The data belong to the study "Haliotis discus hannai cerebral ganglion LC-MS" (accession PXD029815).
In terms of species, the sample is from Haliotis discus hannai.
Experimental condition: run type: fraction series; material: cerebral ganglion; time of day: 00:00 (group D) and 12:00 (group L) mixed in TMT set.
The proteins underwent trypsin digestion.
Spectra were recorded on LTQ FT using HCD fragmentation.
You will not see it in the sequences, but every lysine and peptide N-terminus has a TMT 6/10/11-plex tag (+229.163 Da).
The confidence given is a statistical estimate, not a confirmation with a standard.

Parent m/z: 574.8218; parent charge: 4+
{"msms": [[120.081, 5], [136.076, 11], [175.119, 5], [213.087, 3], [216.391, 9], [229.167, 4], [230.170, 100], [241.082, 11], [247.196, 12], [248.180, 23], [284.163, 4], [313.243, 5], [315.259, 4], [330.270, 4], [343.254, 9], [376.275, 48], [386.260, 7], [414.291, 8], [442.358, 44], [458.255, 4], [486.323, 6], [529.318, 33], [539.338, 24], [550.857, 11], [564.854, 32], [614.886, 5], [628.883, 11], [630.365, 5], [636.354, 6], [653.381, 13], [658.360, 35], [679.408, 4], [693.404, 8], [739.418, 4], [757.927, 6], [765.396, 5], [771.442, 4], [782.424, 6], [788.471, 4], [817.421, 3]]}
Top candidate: LADELKQEQ[Deamidated]ENYK
Match confidence: 95%
Alternative assignments: none close
PTMs: deamidation on Q9
Elemental formula: C93[13C]12H169N20[15N]3O33
Theoretical neutral mass: 2295.2567 Da
Matched intensity: 69%
Bonds covered: 12 of 12
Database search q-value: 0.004
Precursor neutral mass: 2295.258 Da
Order not fixed by the main ion series: none
Fragment assignments: 136.076 = Imm-Y, 230.170 = tag ion, 315.259 = a1, 343.254 = b1, 376.275 = y1, 414.291 = b2, 486.323 = internal KQ, 529.318 = b3, 539.338 = y2, 564.854 = b6++, 628.883 = b7++, 630.365 = a4, 636.354 = y3-NH3, 653.381 = y3, 658.360 = b4, 693.404 = b8++, 757.927 = b9++, 765.396 = y4-NH3, 771.442 = b5, 782.424 = y4